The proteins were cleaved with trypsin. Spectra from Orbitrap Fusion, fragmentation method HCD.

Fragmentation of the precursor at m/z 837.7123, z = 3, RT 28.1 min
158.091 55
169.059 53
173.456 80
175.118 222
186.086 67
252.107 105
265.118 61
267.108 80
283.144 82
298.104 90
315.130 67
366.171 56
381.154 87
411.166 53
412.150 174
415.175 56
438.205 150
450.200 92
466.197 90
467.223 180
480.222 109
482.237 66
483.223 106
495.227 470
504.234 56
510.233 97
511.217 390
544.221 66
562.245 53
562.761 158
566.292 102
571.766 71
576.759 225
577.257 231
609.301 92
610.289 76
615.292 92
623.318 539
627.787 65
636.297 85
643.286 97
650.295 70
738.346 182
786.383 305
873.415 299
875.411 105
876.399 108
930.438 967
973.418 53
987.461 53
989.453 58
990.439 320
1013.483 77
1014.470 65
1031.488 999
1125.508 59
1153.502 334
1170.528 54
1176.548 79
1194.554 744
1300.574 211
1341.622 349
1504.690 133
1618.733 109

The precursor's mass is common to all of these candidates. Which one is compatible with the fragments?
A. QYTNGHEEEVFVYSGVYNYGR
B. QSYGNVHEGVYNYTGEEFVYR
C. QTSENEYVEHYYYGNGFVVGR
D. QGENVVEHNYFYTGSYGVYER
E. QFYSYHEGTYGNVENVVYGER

The answer is D.

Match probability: 99%
Annotation:
m/z 158.09: a2+
m/z 169.06: b2-NH3+
m/z 175.12: y1+
m/z 186.09: b2+
m/z 265.12: int(YT)
m/z 267.11: int(EH)
m/z 298.10: b3-NH3+
m/z 315.13: b3+
m/z 381.15: int(EHN)
m/z 411.17: b4-H2O+
m/z 412.15: b4-NH3+
m/z 415.18: int(HNY)
m/z 438.21: b8-H2O++
m/z 450.20: y3-NH3+
m/z 467.22: y3+
m/z 480.22: int(VEHN)
m/z 483.22: int(YGVY)
m/z 495.23: b9-H2O++
m/z 504.23: b9++
m/z 510.23: b5-H2O+
m/z 511.22: b5-NH3+
m/z 544.22: int(EHNY)
m/z 562.25: int(HNYF)
m/z 566.29: y4+
m/z 576.76: b10-H2O++
m/z 577.26: b10-NH3++
m/z 609.30: b6-H2O+
m/z 610.29: b6-NH3+
m/z 623.32: y5+
m/z 650.30: b11-H2O++
m/z 738.35: b7-H2O+
m/z 786.38: y6+
m/z 873.42: y7+
m/z 875.41: b8-H2O+
m/z 876.40: b8-NH3+
m/z 930.44: y8+
m/z 973.42: b17++
m/z 989.45: b9-H2O+
m/z 990.44: b9-NH3+
m/z 1013.48: y9-H2O+
m/z 1014.47: y9-NH3+
m/z 1031.49: y9+
m/z 1153.50: b10-NH3+
m/z 1170.53: b10+
m/z 1176.55: y10-H2O+
m/z 1194.55: y10+
m/z 1300.57: b11-NH3+
m/z 1341.62: y11+
m/z 1504.69: y12+
m/z 1618.73: y13+